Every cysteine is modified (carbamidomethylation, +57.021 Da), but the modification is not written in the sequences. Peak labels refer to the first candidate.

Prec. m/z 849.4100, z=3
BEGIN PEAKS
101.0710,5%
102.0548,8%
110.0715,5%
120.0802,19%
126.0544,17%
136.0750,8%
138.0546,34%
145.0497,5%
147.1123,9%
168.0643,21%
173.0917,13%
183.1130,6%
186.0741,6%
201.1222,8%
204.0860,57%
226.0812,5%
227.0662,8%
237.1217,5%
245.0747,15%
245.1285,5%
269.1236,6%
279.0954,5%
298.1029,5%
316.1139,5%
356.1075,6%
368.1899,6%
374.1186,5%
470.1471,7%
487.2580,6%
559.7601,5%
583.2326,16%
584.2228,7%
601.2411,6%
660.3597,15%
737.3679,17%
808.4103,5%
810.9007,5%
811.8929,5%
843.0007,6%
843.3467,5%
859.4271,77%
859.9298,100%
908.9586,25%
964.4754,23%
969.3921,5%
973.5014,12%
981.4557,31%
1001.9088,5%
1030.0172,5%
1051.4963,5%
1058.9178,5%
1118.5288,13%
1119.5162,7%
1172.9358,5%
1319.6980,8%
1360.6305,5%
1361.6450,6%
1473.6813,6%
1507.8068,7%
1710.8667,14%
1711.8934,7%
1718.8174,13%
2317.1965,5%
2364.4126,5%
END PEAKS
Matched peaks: immonium Q = 101.0710 | a1 = 102.0548 | immonium H = 110.0715 | immonium F = 120.0802 | b2-H2O = 227.0662 | b2 = 245.0747 | b3-H2O = 356.1075 | b3 = 374.1186 | b4-H2O = 470.1471 | y10(2+) = 559.7601 | b5-H2O = 583.2326 | b5-NH3 = 584.2228 | b5 = 601.2411 | y13(2+) = 737.3679 | y14(2+) = 810.9007 | y15(2+) = 859.4271 | y15(2+) iso1 = 859.9298 | y16(2+) = 908.9586 | y17-NH3(2+) = 964.4754 | y9 = 981.4557 | y10 = 1118.5288 | y12 = 1360.6305 | y12 iso1 = 1361.6450
Peptide: EDENLQVPFLELHGESTEFVGR isolated at M+1
Certainty: 50%
Competing matches: EDENLQ[+0.9840]VPFLELHGESTEFVGR 40%
From protein: Phosphatidylinositol-3,5-bisphosphate 3-phosphatase MTMR3 (MTMR3, Q13615) | Residues: 26-47 | Protein's organism: Homo sapiens

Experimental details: Organism(s): Homo sapiens. The sample: fraction: 05. Digest: trypsin. Dissociation method: HCD.